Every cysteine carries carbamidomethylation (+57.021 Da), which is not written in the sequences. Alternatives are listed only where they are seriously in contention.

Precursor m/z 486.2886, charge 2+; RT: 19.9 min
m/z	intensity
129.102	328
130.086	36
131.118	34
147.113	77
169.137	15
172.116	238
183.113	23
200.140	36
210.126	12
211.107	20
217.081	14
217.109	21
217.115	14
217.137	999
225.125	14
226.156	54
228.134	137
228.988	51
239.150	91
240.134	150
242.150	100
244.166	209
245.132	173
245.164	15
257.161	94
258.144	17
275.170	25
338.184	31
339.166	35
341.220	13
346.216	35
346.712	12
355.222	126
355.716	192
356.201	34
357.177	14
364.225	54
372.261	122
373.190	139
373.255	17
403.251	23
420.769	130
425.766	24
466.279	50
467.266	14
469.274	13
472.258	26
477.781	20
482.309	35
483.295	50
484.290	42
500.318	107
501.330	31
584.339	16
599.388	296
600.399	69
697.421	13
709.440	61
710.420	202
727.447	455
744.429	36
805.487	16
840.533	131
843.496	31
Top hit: MLQVQKPK
Reliability: very strong, 99%
Formula: C43H78N12O11S | Monoisotopic mass: 970.5634 Da | Explained intensity: 75% | Backbone bonds with an ion: 7 of 7 | Measured neutral mass: 970.563 Da
Peak labels:
147.113: y1+
244.166: y2+
372.261: y3+
500.318: y4+
599.388: y5+
727.447: y6+
364.225: y6++
840.533: y7+
420.769: y7++
245.132: b2+
373.190: b3+
472.258: b4+
129.102: y1-H2O+
130.086: y1-NH3+
226.156: y2-H2O+
482.309: y4-H2O+
483.295: y4-NH3+
242.150: y4-NH3++
710.420: y6-NH3+
355.716: y6-NH3++
217.137: a2+
477.781: p-NH3++
200.140: internal QV-CO
228.134: internal QV
257.161: internal QK
341.220: internal LQV
469.274: internal LQVQ
484.290: internal QVQK
Likely also present: KVNELIQK [z=2] - y2+ 275.170, b5+ 584.339, b6+ 697.421, y6+ 744.429, y7+ 843.496

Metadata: Recorded for this sample: organism: Metallosphaera javensis; material: whole cells; treatment: none (host monoculture). Digestion enzyme: trypsin. MS/MS on Orbitrap Exploris 480, fragmentation by HCD.